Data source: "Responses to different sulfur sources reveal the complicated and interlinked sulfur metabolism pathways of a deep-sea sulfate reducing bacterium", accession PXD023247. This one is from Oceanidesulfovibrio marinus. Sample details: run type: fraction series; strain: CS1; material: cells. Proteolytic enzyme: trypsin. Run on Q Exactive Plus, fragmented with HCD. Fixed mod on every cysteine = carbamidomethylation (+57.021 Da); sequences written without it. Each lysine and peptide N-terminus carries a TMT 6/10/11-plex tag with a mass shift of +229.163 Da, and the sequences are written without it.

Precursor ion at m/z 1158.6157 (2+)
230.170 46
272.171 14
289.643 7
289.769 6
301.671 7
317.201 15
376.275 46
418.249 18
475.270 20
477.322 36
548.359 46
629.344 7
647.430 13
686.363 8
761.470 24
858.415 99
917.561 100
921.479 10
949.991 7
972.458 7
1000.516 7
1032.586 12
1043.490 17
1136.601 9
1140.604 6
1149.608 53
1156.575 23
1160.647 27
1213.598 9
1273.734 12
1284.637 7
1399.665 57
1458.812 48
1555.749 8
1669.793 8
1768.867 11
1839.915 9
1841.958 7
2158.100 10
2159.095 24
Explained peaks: 376.275: y1 +K, 477.322: y2 +T, 548.359: y3 +A, 647.430: y4 +V, 761.470: y5 +N, 917.561: y7 +GV, 1032.586: y8 +D, 1160.647: y10 +GA, 1273.734: y11 +L, 1458.812: y14 +GGA, 1841.958: y19, 921.479: y19^2, 949.991: y20^2 +G, 1000.516: y21^2 +T, 317.201: b1 +S, 418.249: b2 +T, 475.270: b3 +G, 629.344: b5 +PG, 686.363: b6 +G, 858.415: b8 +GD, 972.458: b10 +GG, 1043.490: b11 +A, 1156.575: b12 +L, 1213.598: b13 +G, 1284.637: b14 +A, 1399.665: b15 +D, 1555.749: b17 +GV, 1669.793: b18 +N, 1768.867: b19 +V, 1839.915: b20 +A, 1149.608: prec-H2O^2, 230.170: cleaved tag
Possible sequences:
1. STGPGGGDGGALGADGVNVATK (99%)
Theoretical neutral mass: 2315.2123 Da
Precursor mass error: +2.0 ppm
Matched intensity: 91%
Cleavages seen: 17 of 21
Protein: Outer membrane homotrimeric porin (DQK91_00960, A0A6P1ZL49)
Residues: 91-112
Species: Oceanidesulfovibrio marinus
Stretches of unproven order: P4-G5, G7-D8, G16-V17